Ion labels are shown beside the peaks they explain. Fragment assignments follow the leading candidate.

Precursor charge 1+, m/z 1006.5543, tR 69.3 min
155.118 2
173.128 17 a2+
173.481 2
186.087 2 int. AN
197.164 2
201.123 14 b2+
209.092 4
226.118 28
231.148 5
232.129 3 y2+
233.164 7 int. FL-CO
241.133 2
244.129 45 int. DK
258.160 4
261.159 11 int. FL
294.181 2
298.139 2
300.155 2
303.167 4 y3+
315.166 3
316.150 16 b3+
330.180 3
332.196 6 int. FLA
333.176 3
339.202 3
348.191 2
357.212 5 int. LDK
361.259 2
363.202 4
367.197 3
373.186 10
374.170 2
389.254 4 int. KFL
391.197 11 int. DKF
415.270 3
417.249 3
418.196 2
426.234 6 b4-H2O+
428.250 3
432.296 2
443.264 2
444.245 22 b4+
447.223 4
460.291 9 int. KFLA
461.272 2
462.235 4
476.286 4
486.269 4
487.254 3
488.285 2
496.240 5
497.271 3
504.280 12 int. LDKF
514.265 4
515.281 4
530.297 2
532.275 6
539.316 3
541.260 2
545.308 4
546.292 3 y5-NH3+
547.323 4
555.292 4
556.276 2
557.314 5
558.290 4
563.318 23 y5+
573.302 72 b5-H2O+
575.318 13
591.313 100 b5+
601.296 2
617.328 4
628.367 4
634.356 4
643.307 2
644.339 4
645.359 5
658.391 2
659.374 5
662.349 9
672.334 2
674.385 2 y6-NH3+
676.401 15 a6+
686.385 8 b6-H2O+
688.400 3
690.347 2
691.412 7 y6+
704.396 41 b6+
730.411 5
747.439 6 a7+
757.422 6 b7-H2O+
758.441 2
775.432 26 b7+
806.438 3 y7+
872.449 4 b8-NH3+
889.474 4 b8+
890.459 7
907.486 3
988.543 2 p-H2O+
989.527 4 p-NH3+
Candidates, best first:
1) SLDKFLANV, secure
Mass error: -2.5 ppm
Matched intensity: 67%
Source protein: Hemoglobin subunit alpha (HBA, P01966)
Position in protein: 125-133
Residues the ladder does not order: S1-L2

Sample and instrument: Species of origin: Homo sapiens. Sample conditions: run type: fraction series; strain: SK-N-MC expressing HLA-A*02:01; material: cells; health: Ewing sarcoma; treatment: untreated; extract: HLA class I peptides (bb7.2 immunoprecipitation); fraction: 5. The peptides were measured without protease digestion. The experiment used Orbitrap Fusion as its mass spectrometer.